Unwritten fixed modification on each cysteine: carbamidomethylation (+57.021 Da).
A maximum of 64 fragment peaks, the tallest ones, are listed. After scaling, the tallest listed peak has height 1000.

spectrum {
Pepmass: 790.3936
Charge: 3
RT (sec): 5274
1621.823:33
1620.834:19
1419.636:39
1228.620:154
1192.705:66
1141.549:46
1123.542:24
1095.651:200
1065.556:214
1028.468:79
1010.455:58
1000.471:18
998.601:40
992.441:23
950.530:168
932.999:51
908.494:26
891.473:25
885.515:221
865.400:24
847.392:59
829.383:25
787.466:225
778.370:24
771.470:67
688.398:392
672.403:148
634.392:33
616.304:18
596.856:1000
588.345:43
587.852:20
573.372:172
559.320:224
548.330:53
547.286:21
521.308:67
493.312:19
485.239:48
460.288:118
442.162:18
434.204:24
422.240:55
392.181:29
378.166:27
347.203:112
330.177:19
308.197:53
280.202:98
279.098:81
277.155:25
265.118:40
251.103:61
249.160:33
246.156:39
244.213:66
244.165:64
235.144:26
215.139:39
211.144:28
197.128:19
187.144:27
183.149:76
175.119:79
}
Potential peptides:
1) ITGFQSGSSYLYDYVDLITAR (confidence 99%)
Modifications: none
Molecular formula: C108H161N25O35
Calculated mass: 2368.1587 Da
Share of listed intensity explained: 47%
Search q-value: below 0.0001
Protein match: Histidine acid phosphatase family protein (EHI_039860, C4MA90)
Residues: 230-250
Precursor neutral mass: 2368.159 Da
Annotation: y1 = 175.119, a2 = 187.144, b2-H2O = 197.128, b2 = 215.139, a3 = 244.165, y2 = 246.156, int(YL-CO) = 249.160, int(SY) = 251.103, int(YL) = 277.155, int(YD) = 279.098, y3-NH3 = 330.177, y3 = 347.203, int(DYV) = 378.166, int(LYD) = 392.181, int(TGFQ) = 434.204, int(YDY) = 442.162, y4 = 460.288, b5 = 547.286, y5 = 573.372, b6-H2O = 616.304, y6 = 688.398, b8 = 778.370, y7 = 787.466, b9-H2O = 847.392, b9 = 865.400, y8 = 950.530, a10 = 1000.471, b10-H2O = 1010.455, b10 = 1028.468, y9 = 1065.556, b11-H2O = 1123.542, b11 = 1141.549, y10 = 1228.620, b13 = 1419.636

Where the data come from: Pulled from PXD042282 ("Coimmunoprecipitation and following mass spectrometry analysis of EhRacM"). The sample comes from Entamoeba histolytica HM-1:IMSS. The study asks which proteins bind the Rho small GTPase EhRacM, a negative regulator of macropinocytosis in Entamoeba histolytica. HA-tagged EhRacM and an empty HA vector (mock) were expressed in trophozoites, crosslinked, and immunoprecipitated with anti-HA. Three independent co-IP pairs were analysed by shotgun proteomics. Sample details: strain: HM-1:IMSS; material: trophozoites; genotype: empty vector (pEhEx-HA mock); treatment: DSP crosslinking; medium: BIS medium; extract: anti-HA co-immunoprecipitation eluate. Protease: trypsin. The peptides were measured on Orbitrap Fusion Lumos.